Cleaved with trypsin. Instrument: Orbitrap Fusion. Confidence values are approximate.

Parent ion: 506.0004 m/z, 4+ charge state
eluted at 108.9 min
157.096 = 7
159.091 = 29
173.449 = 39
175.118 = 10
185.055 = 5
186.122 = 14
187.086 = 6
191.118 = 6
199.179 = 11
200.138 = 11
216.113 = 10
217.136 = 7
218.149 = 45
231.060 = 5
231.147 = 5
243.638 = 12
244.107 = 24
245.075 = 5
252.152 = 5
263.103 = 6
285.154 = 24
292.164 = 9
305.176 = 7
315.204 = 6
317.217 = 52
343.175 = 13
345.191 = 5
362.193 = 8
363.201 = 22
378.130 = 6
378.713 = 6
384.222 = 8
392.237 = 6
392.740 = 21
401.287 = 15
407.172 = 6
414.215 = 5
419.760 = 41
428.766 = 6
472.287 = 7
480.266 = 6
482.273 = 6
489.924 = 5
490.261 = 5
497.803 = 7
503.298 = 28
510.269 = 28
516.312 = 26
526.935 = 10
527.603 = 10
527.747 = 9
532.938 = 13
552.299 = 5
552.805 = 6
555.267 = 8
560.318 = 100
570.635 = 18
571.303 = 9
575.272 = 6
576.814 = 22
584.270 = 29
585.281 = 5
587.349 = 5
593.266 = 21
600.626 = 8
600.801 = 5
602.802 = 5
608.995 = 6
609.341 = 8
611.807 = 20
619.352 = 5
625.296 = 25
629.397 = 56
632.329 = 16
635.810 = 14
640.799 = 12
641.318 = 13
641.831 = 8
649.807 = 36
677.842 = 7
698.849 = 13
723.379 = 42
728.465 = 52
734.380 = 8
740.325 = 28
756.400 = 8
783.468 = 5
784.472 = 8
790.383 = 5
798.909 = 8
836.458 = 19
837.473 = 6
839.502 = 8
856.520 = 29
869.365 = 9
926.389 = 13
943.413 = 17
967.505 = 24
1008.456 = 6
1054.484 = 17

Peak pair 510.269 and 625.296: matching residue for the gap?
Here the gap is 115.027, a match for aspartate (D) with its residue mass of 115.027.

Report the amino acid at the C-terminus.
Residue: lysine (K).

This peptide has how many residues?
Peptide length = 17 residues.

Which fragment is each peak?
* 218.149 = y2
* 317.217 = y3
* 503.298 = y4
* 252.152 = y4²⁺
* 560.318 = y5
* 723.379 = y6
* 362.193 = y6²⁺
* 836.458 = y7
* 967.505 = y8
* 576.814 = y10²⁺
* 698.849 = y12²⁺
* 292.164 = b2
* 363.201 = b3
* 510.269 = b4
* 625.296 = b5
* 740.325 = b6
* 869.365 = b7
* 926.389 = b8
* 1054.484 = b9
* 527.747 = b9²⁺
* 593.266 = b10²⁺
* 649.807 = b11²⁺
* 200.138 = y2-H2O
* 243.638 = y4-NH3²⁺
* 632.329 = y11-H2O²⁺
* 345.191 = b3-H2O
* 640.799 = b11-H2O²⁺
* 482.273 = a4
* 186.122 = internal GK
* 216.113 = internal GW-CO
* 231.060 = internal DD
* 244.107 = internal GW
* 245.075 = internal DE
* 263.103 = internal FD
* 343.175 = internal GWV
* 378.130 = internal FDD
* 407.172 = internal YGW
* 414.215 = internal GWVA
* 159.091 = imm. W

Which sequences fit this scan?
KYAFDDEGKMLYGWVAK 99%

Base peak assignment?
It is y5 at m/z 560.318: the last 5 residues (GWVAK), charge 1+.